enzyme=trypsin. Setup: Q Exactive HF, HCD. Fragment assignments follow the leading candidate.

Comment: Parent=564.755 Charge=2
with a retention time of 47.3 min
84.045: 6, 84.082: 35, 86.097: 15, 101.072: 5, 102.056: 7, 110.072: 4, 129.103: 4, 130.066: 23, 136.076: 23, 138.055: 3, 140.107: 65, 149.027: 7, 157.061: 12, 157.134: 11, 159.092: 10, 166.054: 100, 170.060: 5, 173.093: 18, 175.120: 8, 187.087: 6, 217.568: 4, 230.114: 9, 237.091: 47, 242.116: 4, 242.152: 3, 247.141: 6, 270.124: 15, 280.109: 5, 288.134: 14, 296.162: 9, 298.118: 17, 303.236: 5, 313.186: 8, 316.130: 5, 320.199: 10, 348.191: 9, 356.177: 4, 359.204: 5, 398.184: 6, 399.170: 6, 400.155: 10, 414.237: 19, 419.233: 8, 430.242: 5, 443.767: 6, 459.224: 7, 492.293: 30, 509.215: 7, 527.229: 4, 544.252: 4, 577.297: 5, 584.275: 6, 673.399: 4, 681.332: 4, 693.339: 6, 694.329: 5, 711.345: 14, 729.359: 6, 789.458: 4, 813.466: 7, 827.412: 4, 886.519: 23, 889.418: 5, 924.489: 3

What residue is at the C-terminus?
M (methionine).

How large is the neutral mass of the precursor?
1127.495 Da, found by subtracting 1.00728 from the m/z and multiplying the difference by 2.

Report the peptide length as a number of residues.
8 residues long.

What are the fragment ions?
166.054 -> y1 +M[Oxidation], 237.091 -> y2 +A, 400.155 -> y3 +Y, 584.275 -> y4 +K[Propionyl], 316.130 -> b2 +EW, 729.359 -> b5 +TQK[Propionyl], 173.093 -> y2-CH4SO, 298.118 -> b2-H2O, 399.170 -> b3-H2O, 527.229 -> b4-H2O, 711.345 -> b5-H2O, 356.177 -> b5-H2O^2, 102.056 -> a1, 288.134 -> a2, 414.237 -> int(TQK[Propionyl]), 419.233 -> int(K[Propionyl]YA), 577.297 -> int(TQK[Propionyl]Y), 84.045 -> imm(E-H2O), 101.072 -> imm(Q), 136.076 -> imm(Y), 159.092 -> imm(W)

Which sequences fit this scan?
1) EWTQK[Propionyl]YAM[Oxidation] (confidence 90%)

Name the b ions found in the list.
b2 and b5.

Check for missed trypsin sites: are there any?
The peptide contains none.

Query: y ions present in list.
y1, y2, y3 and y4.

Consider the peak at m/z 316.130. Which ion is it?
Identity of m/z 316.130: b2 - the first 2 residues (EW), charge 1+.